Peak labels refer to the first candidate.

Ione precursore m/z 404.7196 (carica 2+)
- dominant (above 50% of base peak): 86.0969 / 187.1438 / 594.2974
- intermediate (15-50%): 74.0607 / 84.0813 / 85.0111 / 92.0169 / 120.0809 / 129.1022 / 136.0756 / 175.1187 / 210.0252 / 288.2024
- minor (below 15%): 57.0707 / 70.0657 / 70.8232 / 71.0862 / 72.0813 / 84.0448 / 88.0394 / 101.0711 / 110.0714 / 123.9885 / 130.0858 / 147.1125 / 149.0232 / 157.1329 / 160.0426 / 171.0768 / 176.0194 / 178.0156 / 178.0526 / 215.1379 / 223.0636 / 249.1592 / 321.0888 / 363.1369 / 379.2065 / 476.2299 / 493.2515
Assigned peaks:
ion	m/z
y1 +R	175.12
y3 +FG	379.21
y4 +N	493.25
y5 +T	594.30
b2 +TL	215.14
y4-17	476.23
a1	74.06
a2	187.14
Imm-L/I	86.10
Imm-F	120.08
Possible peptides:
1. TLTNFGR (good, 95%)
Formula: C35H57N11O11
Calculated monoisotopic mass: 807.4239 Da
Error: +0.9 ppm
Share of listed intensity explained: 50%
Bonds covered: 4 of 6
Taxon: Flavobacterium johnsoniae
Stretches of unproven order: T1-L2, F5-G6

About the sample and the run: The origin of the sample is Flavobacterium johnsoniae. The sample: strain: CJ1827 (streptomycin-resistant derivative of ATCC 17061); material: cell lysate; medium: Casitone Yeast Extract (CYE); extract: anti-GFP co-immunoprecipitation after DSSO cross-linking. Protein cleavage by trypsin. Acquisition was done on Q Exactive Plus. Processing: isotope clusters collapsed and converted to charge 1; other peaks left as measured.